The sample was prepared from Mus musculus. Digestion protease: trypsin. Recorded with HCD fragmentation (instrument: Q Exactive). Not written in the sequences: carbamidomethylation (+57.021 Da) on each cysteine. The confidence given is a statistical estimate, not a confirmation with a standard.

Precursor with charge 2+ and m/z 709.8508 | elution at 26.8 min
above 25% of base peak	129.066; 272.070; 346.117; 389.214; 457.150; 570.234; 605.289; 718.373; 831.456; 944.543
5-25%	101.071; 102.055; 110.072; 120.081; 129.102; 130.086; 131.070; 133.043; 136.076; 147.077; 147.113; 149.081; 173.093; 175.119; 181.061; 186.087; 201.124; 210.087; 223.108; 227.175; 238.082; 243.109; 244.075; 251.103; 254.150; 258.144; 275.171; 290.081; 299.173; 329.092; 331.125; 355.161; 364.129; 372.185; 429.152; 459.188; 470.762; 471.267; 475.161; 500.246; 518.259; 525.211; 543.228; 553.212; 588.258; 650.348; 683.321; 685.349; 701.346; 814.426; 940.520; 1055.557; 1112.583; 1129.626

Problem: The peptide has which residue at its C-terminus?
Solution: It is lysine (K).

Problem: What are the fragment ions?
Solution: y1+ +K at 147.113, y2+ +Q at 275.171, y3+ +N at 389.214, y4+ +E at 518.259, y5+ +S at 605.289, y6+ +I at 718.373, y7+ +L at 831.456, y8+ +L at 944.543, y10+ +GQ at 1129.626, b2+ +EC at 290.081, b4+ +GQ at 475.161, y1-H2O+ at 129.102, y1-NH3+ at 130.086, y2-NH3+ at 258.144, y3-NH3+ at 372.185, y4-H2O+ at 500.246, y5-NH3+ at 588.258, b2-H2O+ at 272.070, b3-H2O+ at 329.092, b4-H2O+ at 457.150, b5-H2O+ at 570.234, b6-H2O+ at 683.321, a1+ at 102.055, internal GQ at 186.087, internal IS at 201.124, internal LL at 227.175, internal NQ at 243.109, internal GQL at 299.173, internal SEN at 331.125, internal CGQ at 346.117, imm Q at 101.071, imm C(cam) at 133.043

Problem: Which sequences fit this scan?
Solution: ECGQLLISENQK, 0.99

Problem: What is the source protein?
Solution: PHD finger protein 6 (Phf6, Q9D4J7), residues 27 to 38.

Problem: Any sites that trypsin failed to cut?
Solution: No missed cleavages.

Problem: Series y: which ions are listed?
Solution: y1, y2, y3, y4, y5, y6, y7, y8 and y10.

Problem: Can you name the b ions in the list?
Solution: b2 and b4.